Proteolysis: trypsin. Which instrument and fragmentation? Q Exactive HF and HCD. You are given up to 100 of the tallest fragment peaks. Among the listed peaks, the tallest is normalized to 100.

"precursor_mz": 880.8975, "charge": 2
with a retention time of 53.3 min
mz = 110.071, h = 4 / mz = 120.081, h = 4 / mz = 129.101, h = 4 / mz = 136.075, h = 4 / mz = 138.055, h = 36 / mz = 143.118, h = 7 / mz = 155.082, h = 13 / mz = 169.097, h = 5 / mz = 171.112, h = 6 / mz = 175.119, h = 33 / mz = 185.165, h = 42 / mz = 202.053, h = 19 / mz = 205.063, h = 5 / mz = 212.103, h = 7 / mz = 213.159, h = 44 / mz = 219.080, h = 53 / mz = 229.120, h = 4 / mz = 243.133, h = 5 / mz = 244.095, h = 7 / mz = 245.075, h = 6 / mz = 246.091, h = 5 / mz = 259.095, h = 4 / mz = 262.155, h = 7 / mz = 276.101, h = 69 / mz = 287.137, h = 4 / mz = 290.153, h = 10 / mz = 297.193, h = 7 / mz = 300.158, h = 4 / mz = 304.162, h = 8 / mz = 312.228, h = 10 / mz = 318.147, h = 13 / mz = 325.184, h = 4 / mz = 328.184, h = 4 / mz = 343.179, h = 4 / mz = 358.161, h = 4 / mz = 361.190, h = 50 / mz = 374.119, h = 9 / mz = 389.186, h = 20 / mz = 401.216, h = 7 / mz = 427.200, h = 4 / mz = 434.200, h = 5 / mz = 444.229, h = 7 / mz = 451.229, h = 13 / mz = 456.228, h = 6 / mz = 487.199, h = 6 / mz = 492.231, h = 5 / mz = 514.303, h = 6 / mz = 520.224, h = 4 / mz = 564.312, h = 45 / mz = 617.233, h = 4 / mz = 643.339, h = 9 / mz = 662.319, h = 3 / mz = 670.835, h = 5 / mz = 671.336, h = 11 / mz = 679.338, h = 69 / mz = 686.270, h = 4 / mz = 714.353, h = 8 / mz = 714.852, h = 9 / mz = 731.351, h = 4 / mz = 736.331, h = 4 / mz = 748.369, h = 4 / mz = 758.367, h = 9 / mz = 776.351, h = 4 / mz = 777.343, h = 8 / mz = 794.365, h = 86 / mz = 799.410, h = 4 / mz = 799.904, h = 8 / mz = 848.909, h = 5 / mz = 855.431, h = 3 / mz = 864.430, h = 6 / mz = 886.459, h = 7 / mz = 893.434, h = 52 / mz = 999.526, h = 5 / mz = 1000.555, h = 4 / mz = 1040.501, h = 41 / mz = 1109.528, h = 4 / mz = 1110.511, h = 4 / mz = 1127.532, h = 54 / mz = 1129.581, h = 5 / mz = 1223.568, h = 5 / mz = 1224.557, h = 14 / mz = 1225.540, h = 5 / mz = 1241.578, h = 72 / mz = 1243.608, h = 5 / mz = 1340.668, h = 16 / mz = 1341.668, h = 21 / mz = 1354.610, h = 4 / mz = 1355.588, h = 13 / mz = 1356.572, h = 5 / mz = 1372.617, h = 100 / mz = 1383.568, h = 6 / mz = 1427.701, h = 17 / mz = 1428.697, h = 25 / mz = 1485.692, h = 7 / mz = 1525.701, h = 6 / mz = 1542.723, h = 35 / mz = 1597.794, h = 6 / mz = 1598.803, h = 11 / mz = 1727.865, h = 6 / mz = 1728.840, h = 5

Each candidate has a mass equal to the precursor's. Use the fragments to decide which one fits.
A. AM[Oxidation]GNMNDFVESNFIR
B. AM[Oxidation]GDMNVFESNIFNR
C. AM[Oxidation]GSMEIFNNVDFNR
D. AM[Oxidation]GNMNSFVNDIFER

Candidate D, AM[Oxidation]GNMNSFVNDIFER.

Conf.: 0.90
Fragment ions: [(120.08, "immonium F"), (155.08, "b2-CH4SO"), (175.12, "y1"), (212.10, "b3-CH4SO"), (219.08, "b2"), (276.10, "b3"), (287.14, "y2-NH3"), (304.16, "y2"), (434.20, "y3-NH3"), (451.23, "y3"), (564.31, "y4"), (662.32, "y5-NH3"), (679.34, "y5"), (776.35, "y6-NH3"), (1109.53, "y9-NH3"), (1223.57, "y10-NH3"), (1354.61, "y11-NH3"), (1485.69, "y12")]
Another precursor seems to contribute: LVVLDEELEGISPDELKDELPER, 3+, precursor 879.79. Ions: b2 213.16, b3 312.23, y3 401.22, y5 643.34, y6 758.37, y7 886.46, y10 1243.61, y11 1340.67, y12 1427.70